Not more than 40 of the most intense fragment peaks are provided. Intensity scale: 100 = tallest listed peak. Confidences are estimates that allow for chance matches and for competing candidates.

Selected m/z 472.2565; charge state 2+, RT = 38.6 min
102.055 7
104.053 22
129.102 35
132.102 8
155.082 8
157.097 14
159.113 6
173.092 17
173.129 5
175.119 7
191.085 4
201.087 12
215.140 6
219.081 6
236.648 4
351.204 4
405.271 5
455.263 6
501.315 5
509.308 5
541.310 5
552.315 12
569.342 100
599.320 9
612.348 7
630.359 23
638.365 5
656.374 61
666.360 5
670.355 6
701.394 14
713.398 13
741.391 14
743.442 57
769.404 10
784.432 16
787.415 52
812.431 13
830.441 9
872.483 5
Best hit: GVMSPPLSR
Estimated confidence: 99%
Elemental formula: C40H70N12O12S | Theoretical neutral mass: 942.4957 Da | Error: +2.9 ppm | Intensity explained: 53% | From protein: Sterol regulatory element-binding protein 2 (SREBF2, Q12772) | Position in protein: 852-860 | Species: Homo sapiens | Order taken from the database: G1-V2, P6-S8
Peaks accounted for:
m/z 104.053: imm M
m/z 129.102: a2+
m/z 157.097: b2+
m/z 175.119: y1+
m/z 191.085: int(MS-CO)
m/z 219.081: int(MS)
m/z 236.648: y4++
m/z 455.263: y4-NH3+
m/z 552.315: y5-NH3+
m/z 569.342: y5+
m/z 638.365: y6-H2O+
m/z 656.374: y6+
m/z 787.415: y7+

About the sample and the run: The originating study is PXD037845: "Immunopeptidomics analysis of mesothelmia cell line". Taxonomy: Homo sapiens. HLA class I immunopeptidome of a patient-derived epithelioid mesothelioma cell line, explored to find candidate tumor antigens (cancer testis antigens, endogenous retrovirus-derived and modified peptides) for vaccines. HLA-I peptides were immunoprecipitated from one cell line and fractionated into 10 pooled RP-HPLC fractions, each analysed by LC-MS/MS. Take into account that no protease digestion was applied to these peptides. Acquisition instrument: Orbitrap Fusion.